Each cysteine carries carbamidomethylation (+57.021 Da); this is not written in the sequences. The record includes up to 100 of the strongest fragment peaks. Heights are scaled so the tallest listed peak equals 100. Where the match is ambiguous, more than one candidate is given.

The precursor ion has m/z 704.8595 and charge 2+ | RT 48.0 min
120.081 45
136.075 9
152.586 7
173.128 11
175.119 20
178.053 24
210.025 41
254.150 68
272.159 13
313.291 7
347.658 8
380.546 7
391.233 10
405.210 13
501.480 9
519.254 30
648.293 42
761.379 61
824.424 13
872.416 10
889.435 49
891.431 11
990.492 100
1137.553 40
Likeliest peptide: ASLFTQLENTER [almost certain]
Formula: C60H97N17O22 | Monoisotopic mass: 1407.6994 Da | Precursor mass error: +3.6 ppm | Matched intensity: 76% | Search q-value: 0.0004 | Neutral mass: 1407.704 Da
Ion assignments: immonium F = 120.081, y1 = 175.119, b3-18 = 254.150, b3 = 272.159, y3 = 405.210, y4 = 519.254, y5 = 648.293, y6 = 761.379, y7-17 = 872.416, y7 = 889.435, y8 = 990.492, y9 = 1137.553

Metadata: Cleaved with trypsin. How were the spectra acquired? On Q Exactive, using HCD.